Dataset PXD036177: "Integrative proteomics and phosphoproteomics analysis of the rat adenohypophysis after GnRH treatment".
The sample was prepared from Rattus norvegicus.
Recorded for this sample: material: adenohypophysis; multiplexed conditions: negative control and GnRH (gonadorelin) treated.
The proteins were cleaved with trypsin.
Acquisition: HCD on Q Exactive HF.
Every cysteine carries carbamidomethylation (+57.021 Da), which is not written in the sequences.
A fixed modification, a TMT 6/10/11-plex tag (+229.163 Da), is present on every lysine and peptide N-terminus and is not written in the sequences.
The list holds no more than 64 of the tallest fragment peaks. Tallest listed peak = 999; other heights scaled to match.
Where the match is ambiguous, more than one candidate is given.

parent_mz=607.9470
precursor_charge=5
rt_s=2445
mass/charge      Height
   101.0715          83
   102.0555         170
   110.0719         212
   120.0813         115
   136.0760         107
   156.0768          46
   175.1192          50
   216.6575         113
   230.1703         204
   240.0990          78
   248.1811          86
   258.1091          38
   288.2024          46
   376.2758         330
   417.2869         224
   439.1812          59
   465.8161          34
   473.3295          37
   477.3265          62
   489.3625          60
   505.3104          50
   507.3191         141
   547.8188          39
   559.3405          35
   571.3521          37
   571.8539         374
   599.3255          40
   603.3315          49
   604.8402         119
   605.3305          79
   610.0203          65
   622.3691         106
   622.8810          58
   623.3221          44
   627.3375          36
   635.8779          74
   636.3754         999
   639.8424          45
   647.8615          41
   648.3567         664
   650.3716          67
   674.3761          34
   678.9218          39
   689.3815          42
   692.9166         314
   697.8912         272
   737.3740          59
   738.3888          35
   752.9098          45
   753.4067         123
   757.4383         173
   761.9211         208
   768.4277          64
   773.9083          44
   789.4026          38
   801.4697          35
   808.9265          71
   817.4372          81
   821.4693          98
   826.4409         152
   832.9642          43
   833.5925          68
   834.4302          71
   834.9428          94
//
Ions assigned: {"y_1 +K": 376.2758, "y_2 +M": 507.3191, "y_4 +DD": 737.3740, "y_5++ +K": 547.8188, "y_6++ +N": 604.8402, "y_7++ +S": 648.3567, "y_8++ +V": 697.8912, "y_9++ +Q": 761.9211, "y_10++ +E": 826.4409, "b_3++ +KVF": 417.2869, "b_4++ +P": 465.8161, "b_6++ +PD": 571.8539, "b_7++ +E": 636.3754, "b_8++ +I": 692.9166, "b_9++ +E": 757.4383, "b_10++ +Q": 821.4693, "y_7-NH3++": 639.8424, "y_8-NH3++": 689.3815, "y_9-H2O++": 752.9098, "y_9-NH3++": 753.4067, "y_10-H2O++": 817.4372, "int. EQ-H2O": 240.0990, "int. EQ": 258.1091, "int. PPDE": 439.1812, "int. SNK": 559.3405, "immonium Q": 101.0715, "immonium E": 102.0555, "immonium F": 120.0813, "tag ion": 230.1703}
Ranked matches:
1. KVFPPDEIEQVSNKDDMK	99%
Modifications: only the fixed ones; Calculated mass: 3034.6820 Da; Precursor mass error: +5.5 ppm; Explained intensity: 71%; Bonds covered: 13 of 17; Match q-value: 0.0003; Species: Rattus norvegicus